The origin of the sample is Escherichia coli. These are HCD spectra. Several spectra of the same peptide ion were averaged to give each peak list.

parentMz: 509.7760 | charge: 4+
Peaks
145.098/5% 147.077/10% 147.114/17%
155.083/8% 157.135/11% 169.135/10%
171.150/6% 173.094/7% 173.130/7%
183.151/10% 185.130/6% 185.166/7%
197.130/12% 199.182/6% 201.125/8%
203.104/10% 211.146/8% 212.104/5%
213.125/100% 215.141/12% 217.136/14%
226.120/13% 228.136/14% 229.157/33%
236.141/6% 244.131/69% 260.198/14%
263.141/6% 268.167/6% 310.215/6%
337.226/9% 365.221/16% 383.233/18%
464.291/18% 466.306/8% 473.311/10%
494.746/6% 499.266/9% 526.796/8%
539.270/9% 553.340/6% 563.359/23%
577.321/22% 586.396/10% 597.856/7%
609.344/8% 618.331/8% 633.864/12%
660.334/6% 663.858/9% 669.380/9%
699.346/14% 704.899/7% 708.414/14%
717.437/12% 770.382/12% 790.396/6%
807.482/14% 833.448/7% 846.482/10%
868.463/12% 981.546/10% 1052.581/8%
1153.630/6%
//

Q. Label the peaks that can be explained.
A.
147.114: y1
260.198: y2
473.311: y4
586.396: y5
717.437: y6
868.463: y7
981.546: y8
1052.581: y9
526.796: y9^2+
1153.630: y10
577.321: y10^2+
633.864: y11^2+
669.380: y12^2+
704.899: y13^2+
833.448: y16^2+
499.266: b6
699.346: b8
770.382: b9
660.334: b14^2+

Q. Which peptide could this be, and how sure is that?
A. AGNKGAEAALTALEMINVLK with a sodium ion in place of a proton (+21.982 Da) (unlocalised)
Estimated confidence: very strong, 99%

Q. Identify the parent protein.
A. 6,7-dimethyl-8-ribityllumazine synthase (ribE, P61714), residues 133 to 152.